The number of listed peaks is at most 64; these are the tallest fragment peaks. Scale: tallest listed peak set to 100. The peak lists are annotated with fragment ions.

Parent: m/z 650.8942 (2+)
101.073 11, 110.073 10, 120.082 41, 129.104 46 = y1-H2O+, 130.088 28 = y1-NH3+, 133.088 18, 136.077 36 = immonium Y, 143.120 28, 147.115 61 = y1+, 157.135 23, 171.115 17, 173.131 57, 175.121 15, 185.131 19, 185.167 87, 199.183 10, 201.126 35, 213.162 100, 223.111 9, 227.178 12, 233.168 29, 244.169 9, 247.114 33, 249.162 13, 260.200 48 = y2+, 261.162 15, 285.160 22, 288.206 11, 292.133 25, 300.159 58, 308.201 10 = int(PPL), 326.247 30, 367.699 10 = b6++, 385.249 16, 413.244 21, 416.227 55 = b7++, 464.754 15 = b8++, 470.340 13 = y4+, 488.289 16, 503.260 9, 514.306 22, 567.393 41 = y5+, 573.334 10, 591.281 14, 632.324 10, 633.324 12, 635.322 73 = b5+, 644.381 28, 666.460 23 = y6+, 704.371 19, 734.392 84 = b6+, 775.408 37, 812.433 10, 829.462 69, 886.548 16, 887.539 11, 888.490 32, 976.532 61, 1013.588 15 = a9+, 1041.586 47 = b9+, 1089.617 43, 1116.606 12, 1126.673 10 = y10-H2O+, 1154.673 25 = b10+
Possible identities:
1. RSYIDVPPLLK, probability 99%
Chemical formula: C61H101N15O16
Error: +14.4 ppm
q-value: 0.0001
Order taken from the database: R1-D5
Likely co-fragmented peptide: LADILALNNDTK (2+), giving b2+ 185.13, b3+ 300.16, b4+ 413.24, y5+ 591.28, y6+ 704.37, y7+ 775.41, y8+ 888.49, y10+ 1116.61

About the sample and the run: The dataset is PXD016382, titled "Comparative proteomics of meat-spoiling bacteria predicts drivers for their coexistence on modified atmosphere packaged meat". The sample: material: bacterial cells; medium: meat simulation medium; time: exponential growth phase. Protein digestion was performed with trypsin. Peptides were fragmented with HCD and the spectra were recorded on Q Exactive HF-X.